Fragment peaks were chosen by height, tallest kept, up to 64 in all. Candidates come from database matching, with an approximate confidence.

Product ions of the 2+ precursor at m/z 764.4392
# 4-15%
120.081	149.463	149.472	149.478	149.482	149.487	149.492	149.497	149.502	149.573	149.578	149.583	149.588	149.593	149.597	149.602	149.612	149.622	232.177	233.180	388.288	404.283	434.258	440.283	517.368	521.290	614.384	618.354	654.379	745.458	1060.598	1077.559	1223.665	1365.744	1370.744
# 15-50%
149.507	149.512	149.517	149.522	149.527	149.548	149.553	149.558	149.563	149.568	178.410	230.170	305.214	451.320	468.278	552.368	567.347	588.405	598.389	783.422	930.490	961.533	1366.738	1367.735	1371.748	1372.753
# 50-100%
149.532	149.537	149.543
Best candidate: (+304.21)-YVSEFFK(+304.21) [0.99]
PTMs: a TMTpro tag on the N-terminus and a TMTpro tag on K7; Formula: C62[13C]14H112N10[15N]4O18; Theoretical neutral mass: 1526.8630 Da; Precursor mass error: +0.5 ppm; Explained intensity: 21%; Bond coverage: 6 of 6; From protein: Protein TASOR (TASOR, Q9UK61); Measured neutral mass: 1526.864 Da
Ion assignments:
- 120.081: immonium F
- 305.214: whole tag
- 440.283: a1
- 451.320: y1
- 468.278: b1
- 567.347: b2
- 598.389: y2
- 654.379: b3
- 745.458: y3
- 783.422: b4
- 930.490: b5
- 961.533: y5
- 1060.598: y6
- 1077.559: b6

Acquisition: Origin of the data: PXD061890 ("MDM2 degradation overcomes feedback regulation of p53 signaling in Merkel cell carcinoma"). Sample: Homo sapiens. Enzyme: trypsin. Peptides were fragmented with HCD and the spectra were recorded on Orbitrap Fusion Lumos.